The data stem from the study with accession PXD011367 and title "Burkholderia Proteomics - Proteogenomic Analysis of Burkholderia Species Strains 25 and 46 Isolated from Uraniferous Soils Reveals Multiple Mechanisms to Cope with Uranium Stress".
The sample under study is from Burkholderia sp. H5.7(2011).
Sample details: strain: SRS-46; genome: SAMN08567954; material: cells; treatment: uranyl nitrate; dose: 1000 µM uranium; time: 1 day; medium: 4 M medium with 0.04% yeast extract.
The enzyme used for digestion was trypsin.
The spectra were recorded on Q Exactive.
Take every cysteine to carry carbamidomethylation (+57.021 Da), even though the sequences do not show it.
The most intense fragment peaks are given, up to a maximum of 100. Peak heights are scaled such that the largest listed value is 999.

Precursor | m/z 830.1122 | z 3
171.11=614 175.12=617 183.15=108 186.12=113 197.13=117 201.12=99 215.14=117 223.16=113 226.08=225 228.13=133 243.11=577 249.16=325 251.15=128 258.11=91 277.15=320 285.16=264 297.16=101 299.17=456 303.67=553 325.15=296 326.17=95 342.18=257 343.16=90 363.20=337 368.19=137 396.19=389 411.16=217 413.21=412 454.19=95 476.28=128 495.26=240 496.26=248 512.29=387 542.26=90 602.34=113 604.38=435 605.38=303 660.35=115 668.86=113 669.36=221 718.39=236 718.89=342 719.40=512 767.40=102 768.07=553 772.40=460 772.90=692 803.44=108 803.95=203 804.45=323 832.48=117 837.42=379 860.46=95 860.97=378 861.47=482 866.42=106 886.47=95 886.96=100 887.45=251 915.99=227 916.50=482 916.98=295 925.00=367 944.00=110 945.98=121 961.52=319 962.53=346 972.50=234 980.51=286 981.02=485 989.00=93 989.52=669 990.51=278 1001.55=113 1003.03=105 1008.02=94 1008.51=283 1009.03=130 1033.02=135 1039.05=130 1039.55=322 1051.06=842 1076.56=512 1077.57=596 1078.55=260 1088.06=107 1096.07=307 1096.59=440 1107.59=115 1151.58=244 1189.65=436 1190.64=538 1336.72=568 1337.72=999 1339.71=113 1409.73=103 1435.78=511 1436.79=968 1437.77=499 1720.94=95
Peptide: AVQNVEQNGIVFLDEIDKITSR
Probability: 99%
Modified residues: none
Calculated monoisotopic mass: 2487.2969 Da
Mass error: +7.2 ppm
Explained intensity: 41%
Bonds covered: 17 of 21
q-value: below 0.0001
Observed mass: 2487.315 Da
Order not fixed by the main ion series: A1-V2, E6-Q7, G9-I10, T20-S21
Interpreted peaks: 171.11 is b2; 175.12 is y1; 285.16 is int NGI; 299.17 is b3; 325.15 is int NVE-H2O; 342.18 is int VQN; 343.16 is int NVE; 363.20 is y3; 396.19 is b4-NH3; 413.21 is b4; 476.28 is y4; 495.26 is b5-NH3; 512.29 is b5; 604.38 is y5; 660.35 is y11-NH3^2; 668.86 is y11^2; 718.39 is y12^2; 718.89 is y12^2 13C; 719.40 is y6; 803.44 is y14^2; 803.95 is y14^2 13C; 804.45 is y14^2 13C2; 832.48 is y7; 860.46 is y15^2; 866.42 is b8-NH3; 915.99 is y16-NH3^2; 961.52 is y8; 962.53 is y8 13C; 980.51 is y17-NH3^2; 981.02 is y17-NH3^2 13C; 989.00 is y17^2; 1076.56 is y9; 1077.57 is y9 13C; 1189.65 is y10; 1190.64 is y10 13C; 1336.72 is y11; 1435.78 is y12